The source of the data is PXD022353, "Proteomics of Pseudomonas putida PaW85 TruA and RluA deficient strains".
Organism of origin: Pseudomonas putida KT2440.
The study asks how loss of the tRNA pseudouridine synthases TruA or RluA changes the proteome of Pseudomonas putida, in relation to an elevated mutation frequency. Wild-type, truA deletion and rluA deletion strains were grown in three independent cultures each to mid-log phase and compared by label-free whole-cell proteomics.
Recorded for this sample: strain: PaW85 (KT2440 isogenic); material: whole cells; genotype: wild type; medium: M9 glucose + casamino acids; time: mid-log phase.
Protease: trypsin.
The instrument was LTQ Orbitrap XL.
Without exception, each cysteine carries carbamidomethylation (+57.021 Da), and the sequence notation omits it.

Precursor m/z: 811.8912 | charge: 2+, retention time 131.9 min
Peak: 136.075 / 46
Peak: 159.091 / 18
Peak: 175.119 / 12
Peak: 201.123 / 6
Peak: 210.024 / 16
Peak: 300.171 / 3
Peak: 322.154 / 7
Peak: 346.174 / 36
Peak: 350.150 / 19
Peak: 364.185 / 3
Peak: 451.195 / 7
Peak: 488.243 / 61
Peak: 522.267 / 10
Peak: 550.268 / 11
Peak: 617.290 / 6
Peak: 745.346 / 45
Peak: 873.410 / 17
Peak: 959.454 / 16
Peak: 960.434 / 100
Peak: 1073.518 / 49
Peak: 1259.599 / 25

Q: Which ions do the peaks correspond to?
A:
175.119: y1 +R
488.243: y4 +PSE
617.290: y5 +Q[Deamidated]
745.346: y7 +GA
873.410: y8 +Q
960.434: y9 +S
1073.518: y10 +L
1259.599: y11 +W
201.123: b2 +VT
364.185: b3 +Y
550.268: b4 +W
346.174: b3-H2O
522.267: a4
300.171: int(WL)
322.154: int(YW-CO)
350.150: int(YW)
451.195: int(TYW)
136.075: imm Y
159.091: imm W

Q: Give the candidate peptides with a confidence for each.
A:
- VTYWLSQGAQ[Deamidated]PSER	99%

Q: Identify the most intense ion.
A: The m/z 960.434 peak is y9, meaning the last 9 residues (SQGAQPSER), charge 1+.

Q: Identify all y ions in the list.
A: y1, y4, y5, y7, y8, y9, y10 and y11.

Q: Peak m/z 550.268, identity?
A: The peak at m/z 550.268 is b4: the first 4 residues (VTYW), charge 1+.

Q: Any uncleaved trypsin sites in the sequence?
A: Missed cleavages: none.